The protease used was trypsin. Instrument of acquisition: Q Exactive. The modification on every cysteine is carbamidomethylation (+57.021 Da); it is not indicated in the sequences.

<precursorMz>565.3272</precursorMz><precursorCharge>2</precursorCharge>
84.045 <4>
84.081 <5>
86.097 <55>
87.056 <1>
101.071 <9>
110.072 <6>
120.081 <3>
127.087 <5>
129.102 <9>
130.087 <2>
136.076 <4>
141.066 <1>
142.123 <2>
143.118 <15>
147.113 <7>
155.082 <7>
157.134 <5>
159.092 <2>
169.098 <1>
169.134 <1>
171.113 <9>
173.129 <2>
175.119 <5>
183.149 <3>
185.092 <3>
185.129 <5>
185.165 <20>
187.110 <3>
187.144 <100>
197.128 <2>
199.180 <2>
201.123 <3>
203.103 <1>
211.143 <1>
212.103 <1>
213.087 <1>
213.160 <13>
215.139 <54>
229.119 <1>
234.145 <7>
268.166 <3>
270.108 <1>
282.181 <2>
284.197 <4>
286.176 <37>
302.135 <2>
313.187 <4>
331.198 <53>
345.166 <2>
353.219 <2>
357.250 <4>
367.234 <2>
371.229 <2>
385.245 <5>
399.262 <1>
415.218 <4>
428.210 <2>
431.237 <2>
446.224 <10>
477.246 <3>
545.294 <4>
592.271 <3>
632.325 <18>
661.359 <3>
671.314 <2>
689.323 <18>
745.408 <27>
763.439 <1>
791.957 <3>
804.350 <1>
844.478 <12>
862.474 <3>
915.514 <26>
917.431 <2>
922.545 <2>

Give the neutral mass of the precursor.
1128.640 Da, from (m/z − 1.00728) × 2.

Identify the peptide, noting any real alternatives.
  TLAVLSVDPSK (99%)

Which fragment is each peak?
187.144 = a2 | 86.097 = Imm-L/I | 215.139 = b2 | 331.198 = y3 | 286.176 = b3 | 745.408 = y7 | 915.514 = y9 | 185.165 = internal-VL-CO | 632.325 = y6 | 143.118 = internal-AV-CO | 213.160 = internal-VL | 844.478 = y8 | 446.224 = y4 | 171.113 = internal-AV | 129.102 = y1-H2O | 147.113 = y1 | 234.145 = y2 | 84.081 = Imm-K-NH3 | 385.245 = b4 | 185.129 = internal-LA | 157.134 = internal-LA-CO | 415.218 = internal-LSVD | 284.197 = internal-LAV | 313.187 = y3-H2O | 545.294 = y5 | 357.250 = a4 | 201.123 = internal-LS | 268.166 = b3-H2O | 185.092 = internal-PS | 130.087 = y1-NH3 | 197.128 = b2-H2O | 367.234 = b4-H2O | 428.210 = y4-H2O | 371.229 = internal-AVLS | 302.135 = internal-SVD | 173.129 = internal-LS-CO | 213.087 = internal-DP | 399.262 = internal-VLSV

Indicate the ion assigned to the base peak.
m/z 187.144 corresponds to a2, i.e. the first 2 residues (TL), charge 1+, minus CO.

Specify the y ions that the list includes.
y1, y2, y3, y4, y5, y6, y7, y8 and y9.